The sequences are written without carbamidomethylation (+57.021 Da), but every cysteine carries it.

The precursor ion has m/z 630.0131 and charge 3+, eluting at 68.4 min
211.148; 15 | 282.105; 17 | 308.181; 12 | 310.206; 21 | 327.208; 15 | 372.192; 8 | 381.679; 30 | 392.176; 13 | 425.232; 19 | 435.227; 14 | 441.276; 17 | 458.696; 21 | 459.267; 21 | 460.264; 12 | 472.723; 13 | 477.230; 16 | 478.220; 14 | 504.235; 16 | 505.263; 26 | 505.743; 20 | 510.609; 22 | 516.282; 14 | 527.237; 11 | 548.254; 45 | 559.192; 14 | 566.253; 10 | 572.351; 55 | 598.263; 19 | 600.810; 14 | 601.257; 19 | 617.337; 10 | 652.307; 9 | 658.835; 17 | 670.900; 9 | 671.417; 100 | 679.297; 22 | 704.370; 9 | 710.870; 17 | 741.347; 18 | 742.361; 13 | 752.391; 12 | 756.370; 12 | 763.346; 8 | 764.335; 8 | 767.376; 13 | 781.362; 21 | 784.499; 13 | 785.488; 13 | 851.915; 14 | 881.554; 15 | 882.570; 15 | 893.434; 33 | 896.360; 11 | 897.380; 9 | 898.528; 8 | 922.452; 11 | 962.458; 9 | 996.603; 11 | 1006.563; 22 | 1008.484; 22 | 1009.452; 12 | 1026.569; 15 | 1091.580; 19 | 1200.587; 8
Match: RYNNMTLNPLVINVAR (0.99)
Modified residues: none | Calculated monoisotopic mass: 1887.0149 Da | Precursor error: +1.4 ppm | Matched intensity: 33% | Precursor neutral mass: 1887.017 Da | Residues the ladder does not order: R1-N4, T6-L7, N13-R16
Annotated peaks:
441.28  y8++
459.27  y4
504.24  b8++
548.25  b4
572.35  y5
658.84  b11++
670.90  y12++
671.42  y6
679.30  b5
784.50  y7
881.55  y8
893.43  b7
1200.59  b10-NH3

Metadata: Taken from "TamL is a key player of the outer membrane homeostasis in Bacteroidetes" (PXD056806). The material is from Flavobacterium johnsoniae. Recorded for this sample: medium: CYE medium. Digestion of the proteins employed trypsin. Tandem mass spectra were obtained on timsTOF Pro.